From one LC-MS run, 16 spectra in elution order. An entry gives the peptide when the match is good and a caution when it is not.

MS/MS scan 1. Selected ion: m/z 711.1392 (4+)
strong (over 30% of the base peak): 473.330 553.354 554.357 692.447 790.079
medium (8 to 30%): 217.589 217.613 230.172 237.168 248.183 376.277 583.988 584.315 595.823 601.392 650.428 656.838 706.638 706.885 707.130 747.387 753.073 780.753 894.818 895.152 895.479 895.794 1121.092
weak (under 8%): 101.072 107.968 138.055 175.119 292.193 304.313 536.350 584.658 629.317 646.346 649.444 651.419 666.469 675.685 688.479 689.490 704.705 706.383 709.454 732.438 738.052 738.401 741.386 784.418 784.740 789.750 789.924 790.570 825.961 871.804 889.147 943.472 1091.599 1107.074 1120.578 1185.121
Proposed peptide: [+229.1629]-TEK[+229.1629]EEDK[+229.1629]SDTSSSQQPK[+229.1629] isolated at M+1
Confidence: 60%
Not ruled out: none in contention
Marked peaks: imm. Q at 101.07, tag ion at 230.17, y2++ at 237.17, y1 at 376.28, y2 at 473.33, b9+++ at 583.99, b6++ at 595.82, y3 at 601.39, b12+++ at 675.69, b13+++ at 704.71, precursor-H2O++++ at 706.38, precursor-NH3++++ at 706.64, precursor-NH3++++ M+1 at 706.89, precursor-NH3++++ M+2 at 707.13, b14+++ at 747.39, b15+++ at 790.08, y11++ at 825.96, y8 at 1091.60, b14++ at 1120.58

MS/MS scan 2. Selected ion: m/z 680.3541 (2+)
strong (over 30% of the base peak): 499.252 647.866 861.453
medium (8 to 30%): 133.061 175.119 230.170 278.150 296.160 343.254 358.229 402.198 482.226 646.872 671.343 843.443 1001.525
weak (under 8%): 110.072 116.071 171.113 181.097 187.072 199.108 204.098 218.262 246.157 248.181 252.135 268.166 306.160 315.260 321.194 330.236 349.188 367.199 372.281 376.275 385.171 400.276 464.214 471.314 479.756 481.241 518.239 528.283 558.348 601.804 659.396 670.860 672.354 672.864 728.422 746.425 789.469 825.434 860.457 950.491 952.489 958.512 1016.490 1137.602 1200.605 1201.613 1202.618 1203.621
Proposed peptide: [+229.1629]-GIASTSDPPTAN
Confidence: 99%
Not ruled out: none in contention
Calculated monoisotopic mass: 1358.6881 Da
Backbone bonds with an ion: 9 of 11
Species: Rattus norvegicus
Marked peaks: y1 at 133.06, internal PT-CO at 171.11, internal PT-H2O at 181.10, y2-NH3 at 187.07, internal PT at 199.11, y2 at 204.10, tag ion at 230.17, internal PPT-H2O at 278.15, internal PPT at 296.16, internal PPTA at 367.20, a2 at 372.28, y4-NH3 at 385.17, b2 at 400.28, y4 at 402.20, b3 at 471.31, y5-H2O at 481.24, y5-NH3 at 482.23, y5 at 499.25, b4 at 558.35, b5 at 659.40, precursor-H2O++ at 671.34, b6-H2O at 728.42, b6 at 746.43, b7-H2O at 843.44, b7 at 861.45, b8 at 958.51

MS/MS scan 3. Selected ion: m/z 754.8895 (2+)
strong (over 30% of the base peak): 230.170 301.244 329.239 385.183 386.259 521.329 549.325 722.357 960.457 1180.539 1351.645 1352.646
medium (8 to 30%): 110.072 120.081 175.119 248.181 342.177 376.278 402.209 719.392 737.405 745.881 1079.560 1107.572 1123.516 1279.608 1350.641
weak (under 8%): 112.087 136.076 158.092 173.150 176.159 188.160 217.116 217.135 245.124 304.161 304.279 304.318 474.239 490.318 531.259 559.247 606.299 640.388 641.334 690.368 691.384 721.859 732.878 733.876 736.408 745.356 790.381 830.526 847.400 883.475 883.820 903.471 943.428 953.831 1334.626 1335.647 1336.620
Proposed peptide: [+229.1629]-VGYP[+15.9949]GPSGFP[+15.9949]GGR
Confidence: 75%
Not ruled out: none in contention
Marked peaks: imm. R-NH3 at 112.09, imm. F at 120.08, imm. Y at 136.08, y1-NH3 at 158.09, y1 at 175.12, tag ion at 230.17, a1 at 301.24, b1 at 329.24, y4-NH3 at 385.18, b2 at 386.26, y4 at 402.21, a3 at 521.33, b3 at 549.33, internal P[+15.9949]GPSGF at 559.25, y6 at 606.30, b5 at 719.39, precursor-H2O++ at 745.88, y8 at 790.38, y9 at 847.40, b7 at 903.47, y10-NH3 at 943.43, y10 at 960.46, b9 at 1107.57, y11 at 1123.52, y12 at 1180.54

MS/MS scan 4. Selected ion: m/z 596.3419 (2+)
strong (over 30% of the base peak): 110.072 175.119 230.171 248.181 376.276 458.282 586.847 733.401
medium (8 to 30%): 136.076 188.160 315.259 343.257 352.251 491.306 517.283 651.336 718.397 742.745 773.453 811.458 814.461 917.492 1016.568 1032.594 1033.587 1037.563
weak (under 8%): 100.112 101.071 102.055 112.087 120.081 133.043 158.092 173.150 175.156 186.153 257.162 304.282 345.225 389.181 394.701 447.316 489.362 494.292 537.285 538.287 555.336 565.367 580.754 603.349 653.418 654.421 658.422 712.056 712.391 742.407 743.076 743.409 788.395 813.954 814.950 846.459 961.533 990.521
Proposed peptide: [+229.1629]-LDPYQAVR isolated at M+1
Confidence: 99%
Not ruled out: none in contention
Calculated monoisotopic mass: 1189.6658 Da
Backbone bonds with an ion: 7 of 7
Species: Rattus norvegicus
Marked peaks: imm. Q at 101.07, imm. R-NH3 at 112.09, imm. Y at 136.08, y1-NH3 at 158.09, y1 at 175.12, tag ion at 230.17, y2-NH3 at 257.16, a1 at 315.26, b1 at 343.26, y3 at 345.23, internal PYQ at 389.18, b2 at 458.28, b3 at 555.34, b4 at 718.40, y6 at 733.40, b5 at 846.46, b6 at 917.49, b7 at 1016.57

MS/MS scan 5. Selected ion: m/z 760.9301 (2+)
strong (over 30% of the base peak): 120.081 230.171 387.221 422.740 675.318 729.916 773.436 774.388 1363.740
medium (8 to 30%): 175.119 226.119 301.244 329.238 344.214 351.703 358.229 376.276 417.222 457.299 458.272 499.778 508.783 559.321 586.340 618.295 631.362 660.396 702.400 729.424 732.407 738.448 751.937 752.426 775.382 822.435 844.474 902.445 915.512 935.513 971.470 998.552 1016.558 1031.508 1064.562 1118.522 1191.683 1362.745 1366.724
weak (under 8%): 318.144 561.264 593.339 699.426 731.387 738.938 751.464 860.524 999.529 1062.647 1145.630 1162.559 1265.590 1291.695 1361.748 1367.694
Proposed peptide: [+229.1629]-NIELGTAC[+57.0215]GK[+229.1629]
Confidence: 85%
Not ruled out: none in contention
Calculated monoisotopic mass: 1519.8434 Da
Backbone bonds with an ion: 5 of 9
Marked peaks: tag ion at 230.17, b1 at 344.21, y1 at 376.28, b2 at 457.30, b3 at 586.34, b4 at 699.43, y6 at 822.44, y7 at 935.51, y8 at 1064.56

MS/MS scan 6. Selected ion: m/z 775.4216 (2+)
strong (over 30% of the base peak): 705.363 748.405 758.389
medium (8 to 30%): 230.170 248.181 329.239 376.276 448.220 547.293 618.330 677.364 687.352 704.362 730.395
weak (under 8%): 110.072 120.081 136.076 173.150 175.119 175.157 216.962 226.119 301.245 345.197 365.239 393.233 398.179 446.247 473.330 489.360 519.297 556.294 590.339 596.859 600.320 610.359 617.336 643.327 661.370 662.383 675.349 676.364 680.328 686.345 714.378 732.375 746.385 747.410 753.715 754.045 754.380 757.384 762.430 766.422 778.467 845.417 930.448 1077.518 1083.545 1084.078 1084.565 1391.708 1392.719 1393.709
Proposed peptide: [+229.1629]-YYSETGFPK[+229.1629]
Confidence: 85%
Not ruled out: none in contention
Calculated monoisotopic mass: 1548.8230 Da
Backbone bonds with an ion: 7 of 8
Species: Rattus norvegicus
Marked peaks: imm. F at 120.08, imm. Y at 136.08, tag ion at 230.17, a1 at 365.24, y1 at 376.28, b1 at 393.23, y2 at 473.33, b2 at 556.29, b3 at 643.33, precursor-H2O++ at 766.42, y5 at 778.47, b6 at 930.45, b7 at 1077.52

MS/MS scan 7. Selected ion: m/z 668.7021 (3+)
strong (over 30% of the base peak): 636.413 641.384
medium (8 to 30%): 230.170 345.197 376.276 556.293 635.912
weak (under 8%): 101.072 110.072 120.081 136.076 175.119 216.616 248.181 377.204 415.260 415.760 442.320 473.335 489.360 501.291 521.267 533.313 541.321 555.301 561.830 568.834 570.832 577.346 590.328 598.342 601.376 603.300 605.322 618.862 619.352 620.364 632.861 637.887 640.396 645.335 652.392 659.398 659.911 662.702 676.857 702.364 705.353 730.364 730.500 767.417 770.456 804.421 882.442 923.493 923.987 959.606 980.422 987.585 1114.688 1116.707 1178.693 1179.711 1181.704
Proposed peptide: [+229.1629]-VGELK[+229.1629]DDDFEK[+229.1629] + a sodium ion in place of a proton (+21.982 Da) (site open)
Confidence: 40%
Not ruled out: none in contention
Marked peaks: imm. F at 120.08, tag ion at 230.17, y1 at 376.28, b6++ at 561.83, b7++ at 619.35, y3 at 652.39, precursor-H2O+++ at 662.70, b8++ at 676.86, y4 at 767.42, y5 at 882.44

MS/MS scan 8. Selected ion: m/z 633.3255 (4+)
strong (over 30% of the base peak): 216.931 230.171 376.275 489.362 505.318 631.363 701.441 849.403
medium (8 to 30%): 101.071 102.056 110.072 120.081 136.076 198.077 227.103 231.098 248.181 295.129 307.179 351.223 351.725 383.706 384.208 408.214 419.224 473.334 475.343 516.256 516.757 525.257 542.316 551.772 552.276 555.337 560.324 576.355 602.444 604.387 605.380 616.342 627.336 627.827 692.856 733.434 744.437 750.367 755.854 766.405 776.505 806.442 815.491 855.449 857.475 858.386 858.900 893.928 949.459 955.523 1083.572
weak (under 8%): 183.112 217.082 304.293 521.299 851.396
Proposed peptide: [+229.1629]-TQTAIASEDMPNTLTEAEK[+229.1629] with a sodium ion in place of a proton (+21.982 Da); the site is not settled
Confidence: 90%
Not ruled out: none in contention
Species: Rattus norvegicus
Marked peaks: imm. Q at 101.07, imm. E at 102.06, tag ion at 230.17, y1 at 376.28, y2 at 505.32, b3-H2O at 542.32, b3 at 560.32, y3 at 576.36, y9++ at 616.34, b4 at 631.36, b5 at 744.44, y11++ at 750.37, y5 at 806.44, b6 at 815.49, y13-H2O++ at 849.40, y14++ at 893.93

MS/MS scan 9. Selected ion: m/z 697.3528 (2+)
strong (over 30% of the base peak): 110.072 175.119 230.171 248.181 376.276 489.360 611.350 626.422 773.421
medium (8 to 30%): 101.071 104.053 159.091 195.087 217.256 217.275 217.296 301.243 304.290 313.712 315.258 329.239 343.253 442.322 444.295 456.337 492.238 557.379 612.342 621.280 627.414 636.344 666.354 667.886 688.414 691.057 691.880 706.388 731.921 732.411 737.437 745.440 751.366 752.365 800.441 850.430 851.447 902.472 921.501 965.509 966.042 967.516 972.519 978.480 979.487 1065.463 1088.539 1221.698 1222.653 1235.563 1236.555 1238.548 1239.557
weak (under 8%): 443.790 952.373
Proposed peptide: [+229.1629]-VLSEDEWMR
Confidence: 99%
Not ruled out: none in contention
Calculated monoisotopic mass: 1392.6910 Da
Backbone bonds with an ion: 6 of 8
Marked peaks: imm. M at 104.05, imm. W at 159.09, y1 at 175.12, tag ion at 230.17, a1 at 301.24, b1 at 329.24, b2 at 442.32, y3 at 492.24, y4 at 621.28, b5 at 773.42, b6 at 902.47, y7 at 952.37, y8 at 1065.46, b7 at 1088.54

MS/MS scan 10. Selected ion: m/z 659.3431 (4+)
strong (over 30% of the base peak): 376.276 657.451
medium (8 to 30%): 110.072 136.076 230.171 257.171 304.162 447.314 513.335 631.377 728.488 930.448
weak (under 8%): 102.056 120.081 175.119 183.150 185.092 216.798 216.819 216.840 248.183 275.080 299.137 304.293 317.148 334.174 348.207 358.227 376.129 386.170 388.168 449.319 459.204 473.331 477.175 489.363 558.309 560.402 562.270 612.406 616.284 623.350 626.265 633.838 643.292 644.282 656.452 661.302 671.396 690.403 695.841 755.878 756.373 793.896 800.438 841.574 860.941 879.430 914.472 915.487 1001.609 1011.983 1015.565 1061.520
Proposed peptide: [+229.1629]-QAEIENPLEDPVTGDYVHK[+229.1629], carrying a sodium ion in place of a proton (+21.982 Da) at an undetermined site
Confidence: 90%
Not ruled out: none in contention
Species: Rattus norvegicus
Marked peaks: imm. E at 102.06, imm. H at 110.07, imm. Y at 136.08, tag ion at 230.17, y2++ at 257.17, b1 at 358.23, y1 at 376.28, y2 at 513.34, b3 at 558.31, y3 at 612.41, b4 at 671.40, y11++ at 755.88, y11++ M+1 at 756.37, b5 at 800.44, y13++ at 860.94, b6 at 914.47

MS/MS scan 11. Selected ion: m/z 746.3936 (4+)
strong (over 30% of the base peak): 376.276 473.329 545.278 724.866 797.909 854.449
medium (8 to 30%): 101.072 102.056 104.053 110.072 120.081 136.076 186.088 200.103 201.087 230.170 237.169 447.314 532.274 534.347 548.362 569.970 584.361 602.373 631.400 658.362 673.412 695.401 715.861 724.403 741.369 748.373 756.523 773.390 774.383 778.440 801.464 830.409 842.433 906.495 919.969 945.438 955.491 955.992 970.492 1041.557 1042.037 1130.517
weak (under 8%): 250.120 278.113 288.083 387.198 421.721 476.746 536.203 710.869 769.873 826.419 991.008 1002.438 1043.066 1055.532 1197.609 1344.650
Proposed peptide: [+229.1629]-RPYPHDEELEVLMAAEAQAEPK[+229.1629] isolated at M+1
Confidence: 99%
Not ruled out: none in contention
Calculated monoisotopic mass: 2980.5370 Da
Backbone bonds with an ion: 12 of 21
Species: Rattus norvegicus
Marked peaks: imm. Q at 101.07, imm. E at 102.06, imm. M at 104.05, imm. H at 110.07, imm. Y at 136.08, internal AQ at 200.10, internal AE at 201.09, tag ion at 230.17, y2++ at 237.17, y1 at 376.28, y2 at 473.33, b11+++ at 532.27, b12+++ at 569.97, y3-H2O at 584.36, y3 at 602.37, y4 at 673.41, b10++ at 748.37, b11++ at 797.91, y5 at 801.46, b12++ at 854.45, b13++ at 919.97, b14++ at 955.49, b14++ M+1 at 955.99, b15++ at 991.01, b16++ at 1055.53

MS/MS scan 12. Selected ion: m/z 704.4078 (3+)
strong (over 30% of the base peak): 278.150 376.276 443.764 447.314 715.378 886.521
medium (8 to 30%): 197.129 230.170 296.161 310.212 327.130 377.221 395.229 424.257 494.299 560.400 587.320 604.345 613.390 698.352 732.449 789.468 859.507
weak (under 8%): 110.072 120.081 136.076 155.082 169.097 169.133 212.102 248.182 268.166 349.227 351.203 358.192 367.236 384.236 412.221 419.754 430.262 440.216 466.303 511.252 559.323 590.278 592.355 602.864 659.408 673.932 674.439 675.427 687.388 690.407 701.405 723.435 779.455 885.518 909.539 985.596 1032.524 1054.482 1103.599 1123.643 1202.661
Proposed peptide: no reliable match

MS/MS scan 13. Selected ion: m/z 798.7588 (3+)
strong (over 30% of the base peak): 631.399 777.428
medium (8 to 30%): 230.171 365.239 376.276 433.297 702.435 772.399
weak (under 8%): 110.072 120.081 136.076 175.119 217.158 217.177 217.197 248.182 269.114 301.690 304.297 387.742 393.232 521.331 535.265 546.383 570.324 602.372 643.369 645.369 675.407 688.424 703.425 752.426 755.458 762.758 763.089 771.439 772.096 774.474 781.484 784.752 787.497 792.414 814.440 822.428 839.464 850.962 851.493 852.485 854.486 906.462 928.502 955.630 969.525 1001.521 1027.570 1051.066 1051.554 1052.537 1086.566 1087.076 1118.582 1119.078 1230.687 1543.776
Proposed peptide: [+229.1629]-YM[+15.9949]VLVPSQLYTETPEK[+229.1629] with a sodium ion in place of a proton (+21.982 Da) (unlocalised)
Confidence: 30%
Not ruled out: none in contention
Marked peaks: imm. Y at 136.08, tag ion at 230.17, y3++ at 301.69, a1 at 365.24, y1 at 376.28, b1 at 393.23, y3 at 602.37, b4-CH4SO at 688.42, y4 at 703.43, b4 at 752.43, y11++ at 772.40, precursor-CH4SO+++ at 777.43, b5-CH4SO at 787.50, b5 at 851.49, y15-CH4SO++ at 969.53, y15++ at 1001.52, y11 at 1543.78

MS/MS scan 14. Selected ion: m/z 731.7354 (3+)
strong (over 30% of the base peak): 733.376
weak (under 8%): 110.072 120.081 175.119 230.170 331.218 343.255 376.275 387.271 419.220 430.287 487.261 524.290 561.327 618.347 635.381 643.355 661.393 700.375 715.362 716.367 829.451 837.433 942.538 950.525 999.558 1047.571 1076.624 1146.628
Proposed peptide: [+229.1629]-ELEDLLGFPLHGGVPNTR
Confidence: 99%
Not ruled out: none in contention
Calculated monoisotopic mass: 2192.1793 Da
Backbone bonds with an ion: 11 of 17
Marked peaks: imm. H at 110.07, imm. F at 120.08, y1 at 175.12, tag ion at 230.17, a1 at 331.22, y8++ at 419.22, y4 at 487.26, y10++ at 524.29, y6 at 643.36, y7 at 700.38, b4 at 716.37, b5 at 829.45, y8 at 837.43, b6 at 942.54, y9 at 950.53, b7 at 999.56, y10 at 1047.57, b8 at 1146.63

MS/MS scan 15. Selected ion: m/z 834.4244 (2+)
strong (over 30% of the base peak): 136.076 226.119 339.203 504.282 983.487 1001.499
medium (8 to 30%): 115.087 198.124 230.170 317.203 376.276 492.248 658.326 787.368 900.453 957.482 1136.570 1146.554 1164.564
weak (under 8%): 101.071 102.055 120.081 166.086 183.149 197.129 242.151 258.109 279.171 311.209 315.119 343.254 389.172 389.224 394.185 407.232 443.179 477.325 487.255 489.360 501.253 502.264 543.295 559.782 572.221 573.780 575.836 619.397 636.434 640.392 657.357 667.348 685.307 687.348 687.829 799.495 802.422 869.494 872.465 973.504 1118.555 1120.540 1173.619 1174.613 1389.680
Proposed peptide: [+229.1629]-SPEDELTYPQLF
Confidence: 99%
Not ruled out: none in contention
Calculated monoisotopic mass: 1666.8293 Da
Backbone bonds with an ion: 10 of 11
Species: Rattus norvegicus
Marked peaks: imm. Q at 101.07, imm. E at 102.06, imm. F at 120.08, imm. Y at 136.08, y1 at 166.09, internal PQ-CO at 198.12, internal PQ at 226.12, tag ion at 230.17, internal QL at 242.15, y2 at 279.17, b1 at 317.20, internal PQL at 339.20, y3 at 407.23, y4-NH3 at 487.26, internal YPQL at 502.26, y4 at 504.28, b3 at 543.30, b4 at 658.33, y5 at 667.35, internal PEDELT at 685.31, b5 at 787.37, b6 at 900.45, a7 at 973.50, b7-H2O at 983.49, b7 at 1001.50, a8 at 1136.57, b8-H2O at 1146.55, b8 at 1164.56, b10 at 1389.68

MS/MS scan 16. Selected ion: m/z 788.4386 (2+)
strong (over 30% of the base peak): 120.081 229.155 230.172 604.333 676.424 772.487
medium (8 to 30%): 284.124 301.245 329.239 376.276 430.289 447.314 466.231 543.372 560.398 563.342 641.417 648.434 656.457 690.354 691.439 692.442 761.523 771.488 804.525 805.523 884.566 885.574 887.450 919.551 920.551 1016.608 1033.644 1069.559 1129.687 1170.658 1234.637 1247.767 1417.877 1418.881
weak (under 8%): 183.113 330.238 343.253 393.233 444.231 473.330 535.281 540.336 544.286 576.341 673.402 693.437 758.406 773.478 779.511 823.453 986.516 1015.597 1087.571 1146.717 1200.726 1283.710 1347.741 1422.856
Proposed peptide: [+229.1629]-M[+15.9949]NLPGEVTFLPL
Confidence: 98%
Not ruled out: none in contention
Calculated monoisotopic mass: 1574.8581 Da
Backbone bonds with an ion: 7 of 11
Marked peaks: imm. F at 120.08, y2 at 229.16, tag ion at 230.17, internal PGE at 284.12, b3-CH4SO at 540.34, a3 at 576.34, b3 at 604.33, b5 at 758.41, b6-CH4SO at 823.45, b6 at 887.45, b7 at 986.52, b8-H2O at 1069.56, b8 at 1087.57, b9 at 1234.64

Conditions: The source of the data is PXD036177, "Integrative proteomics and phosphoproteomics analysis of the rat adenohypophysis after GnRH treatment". organism=Rattus norvegicus. Experimental condition: material: adenohypophysis; multiplexed conditions: negative control and GnRH (gonadorelin) treated. The proteins had been digested by trypsin. These are HCD spectra acquired on Q Exactive HF.